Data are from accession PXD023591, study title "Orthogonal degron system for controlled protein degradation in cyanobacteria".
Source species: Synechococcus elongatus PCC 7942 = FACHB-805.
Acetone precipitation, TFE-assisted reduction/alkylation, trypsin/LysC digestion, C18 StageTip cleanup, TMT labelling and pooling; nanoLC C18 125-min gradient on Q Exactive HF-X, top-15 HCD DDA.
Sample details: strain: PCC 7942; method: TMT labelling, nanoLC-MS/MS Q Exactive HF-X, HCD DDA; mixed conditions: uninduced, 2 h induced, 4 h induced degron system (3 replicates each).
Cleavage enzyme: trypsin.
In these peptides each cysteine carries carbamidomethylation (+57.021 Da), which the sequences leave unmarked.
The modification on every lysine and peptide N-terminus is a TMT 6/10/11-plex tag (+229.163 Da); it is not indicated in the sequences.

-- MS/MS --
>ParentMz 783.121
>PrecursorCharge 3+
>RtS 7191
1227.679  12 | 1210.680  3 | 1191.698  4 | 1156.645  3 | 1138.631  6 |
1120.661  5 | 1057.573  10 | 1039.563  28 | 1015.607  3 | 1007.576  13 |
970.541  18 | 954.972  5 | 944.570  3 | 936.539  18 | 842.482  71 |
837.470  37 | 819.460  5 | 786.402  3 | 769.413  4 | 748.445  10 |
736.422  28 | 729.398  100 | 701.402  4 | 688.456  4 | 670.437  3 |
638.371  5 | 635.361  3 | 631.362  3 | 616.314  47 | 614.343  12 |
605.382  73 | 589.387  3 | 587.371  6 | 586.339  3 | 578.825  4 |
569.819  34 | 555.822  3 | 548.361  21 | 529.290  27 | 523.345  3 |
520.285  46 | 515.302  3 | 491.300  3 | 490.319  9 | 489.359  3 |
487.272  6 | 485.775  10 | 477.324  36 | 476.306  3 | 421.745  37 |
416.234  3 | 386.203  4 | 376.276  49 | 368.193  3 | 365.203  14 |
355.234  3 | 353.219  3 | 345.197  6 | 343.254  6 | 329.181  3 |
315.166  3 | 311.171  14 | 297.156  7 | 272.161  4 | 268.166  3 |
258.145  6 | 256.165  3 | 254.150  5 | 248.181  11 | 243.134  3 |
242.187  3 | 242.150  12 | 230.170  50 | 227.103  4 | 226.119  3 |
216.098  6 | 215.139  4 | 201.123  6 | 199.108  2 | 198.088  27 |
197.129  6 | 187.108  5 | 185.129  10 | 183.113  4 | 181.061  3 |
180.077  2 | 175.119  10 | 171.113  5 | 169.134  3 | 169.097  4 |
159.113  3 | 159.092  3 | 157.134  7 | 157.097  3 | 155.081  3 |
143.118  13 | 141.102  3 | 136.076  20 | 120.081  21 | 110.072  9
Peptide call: DAAEIIQSVAIAVTMGATK - very high
Elemental formula: C97[13C]8H181N23[15N]2O32S
Intensity explained: 68%
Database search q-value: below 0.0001
What each peak is: 376.276 [y1], 477.324 [y2], 548.361 [y3], 605.382 [y4], 736.422 [y5], 837.470 [y6], 936.539 [y7], 1007.576 [y8], 1120.661 [y9], 1191.698 [y10], 345.197 [b1], 416.234 [b2], 487.272 [b3], 616.314 [b4], 729.398 [b5], 842.482 [b6], 970.541 [b7], 1057.573 [b8], 1156.645 [b9], 1227.679 [b10], 587.371 [y4-H2O], 819.460 [y6-H2O], 1039.563 [b8-H2O], 1138.631 [b9-H2O], 701.402 [a5], 143.118 [VA-CO internal], 157.134 [AI-CO internal], 159.113 [SV-CO internal], 169.097 [SV-H2O internal], 171.113 [VA internal], 183.113 [VT-H2O internal], 185.129 [AI internal], 187.108 [SV internal], 198.088 [QS-H2O internal], 201.123 [VT internal], 215.139 [EI-CO internal], 216.098 [QS internal], 242.150 [IQ internal], 243.134 [EI internal], 254.150 [AVT-H2O internal], 256.165 [AIA internal], 258.145 [SVA internal], 272.161 [AVT internal], 297.156 [QSV-H2O internal], 311.171 [IQS-H2O internal], 315.166 [QSV internal], 329.181 [IQS internal], 355.234 [IIQ internal], 386.203 [QSVA internal], 230.170 [whole tag]